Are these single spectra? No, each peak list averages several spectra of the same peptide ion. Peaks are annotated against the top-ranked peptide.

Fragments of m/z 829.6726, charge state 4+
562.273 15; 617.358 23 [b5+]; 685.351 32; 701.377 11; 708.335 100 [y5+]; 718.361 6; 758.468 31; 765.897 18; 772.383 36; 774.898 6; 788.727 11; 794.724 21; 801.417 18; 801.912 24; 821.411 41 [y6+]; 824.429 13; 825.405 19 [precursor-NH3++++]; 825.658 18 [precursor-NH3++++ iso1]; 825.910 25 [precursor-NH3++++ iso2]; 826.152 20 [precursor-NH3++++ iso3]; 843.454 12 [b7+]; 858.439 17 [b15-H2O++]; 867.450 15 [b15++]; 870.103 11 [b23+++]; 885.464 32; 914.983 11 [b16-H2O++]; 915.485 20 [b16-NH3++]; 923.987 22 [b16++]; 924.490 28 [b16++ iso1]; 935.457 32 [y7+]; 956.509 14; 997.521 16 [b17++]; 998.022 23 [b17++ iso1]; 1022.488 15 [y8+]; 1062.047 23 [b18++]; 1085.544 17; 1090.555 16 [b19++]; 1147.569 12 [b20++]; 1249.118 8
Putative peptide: KEFVLPEIEPDHIVSLFEGNSNLFWAER [good, 90%]
Monoisotopic mass: 3314.6612 Da | Matched intensity: 62% | Cleavages seen: 11 of 27 | Stretches of unproven order: K1-L5, P6-E7, I8-S15, F24-R28

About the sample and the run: This one is from Zea mays. Fragmentation was carried out by CID.